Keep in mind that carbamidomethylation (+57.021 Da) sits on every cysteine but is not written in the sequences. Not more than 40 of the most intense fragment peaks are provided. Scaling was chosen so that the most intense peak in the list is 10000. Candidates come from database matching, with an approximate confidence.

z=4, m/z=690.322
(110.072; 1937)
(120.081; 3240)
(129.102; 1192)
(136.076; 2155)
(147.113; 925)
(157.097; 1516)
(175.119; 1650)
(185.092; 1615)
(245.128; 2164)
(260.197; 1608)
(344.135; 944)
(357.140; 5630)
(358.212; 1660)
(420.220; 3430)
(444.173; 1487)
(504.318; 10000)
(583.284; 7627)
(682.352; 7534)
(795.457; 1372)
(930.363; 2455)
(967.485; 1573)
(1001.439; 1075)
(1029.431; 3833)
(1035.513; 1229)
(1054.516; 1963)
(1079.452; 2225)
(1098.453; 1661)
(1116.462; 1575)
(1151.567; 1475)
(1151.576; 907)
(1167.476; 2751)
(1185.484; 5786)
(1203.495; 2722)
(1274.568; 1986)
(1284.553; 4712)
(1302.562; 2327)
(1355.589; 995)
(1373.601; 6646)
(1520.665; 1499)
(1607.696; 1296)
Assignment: TMHGHDHNVSSVAFSPSGDIVYSASR - high, 99%
Molecular formula: C117H176N36O40S
Monoisotopic mass: 2757.2565 Da
Matched intensity: 74%
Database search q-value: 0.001
Measured neutral mass: 2757.259 Da
Order taken from the database: T1-N8, G18-I20, S23-S25
Identified fragments:
* 175.119 = y1 +R
* 420.220 = y4 +SAS
* 583.284 = y5 +Y
* 682.352 = y6 +V
* 967.485 = y9 +GDI
* 1054.516 = y10 +S
* 1151.567 = y11 +P
* 930.363 = b8
* 1029.431 = b9 +V
* 1116.462 = b10 +S
* 1203.495 = b11 +S
* 1302.562 = b12 +V
* 1373.601 = b13 +A
* 1520.665 = b14 +F
* 1607.696 = b15 +S
* 1098.453 = b10-H2O
* 1185.484 = b11-H2O
* 1284.553 = b12-H2O
* 1355.589 = b13-H2O
* 1001.439 = a9
* 1274.568 = a12
* 157.097 = internal SP-CO
* 185.092 = internal SP
* 357.140 = internal PSGD
* 110.072 = imm(H)
* 120.081 = imm(F)
* 136.076 = imm(Y)

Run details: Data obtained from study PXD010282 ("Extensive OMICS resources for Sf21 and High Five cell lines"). Organisms in this study: Spodoptera frugiperda and Trichoplusia ni. Experimental condition: strain: Sf21; material: cells; extract: tryptic peptides, high pH reversed-phase prefractionated; method: MaxQuant Andromeda peak list, HCD FTMS. Peptides were generated by digestion with trypsin. Processing: isotope clusters collapsed and converted to charge 1; other peaks left as measured.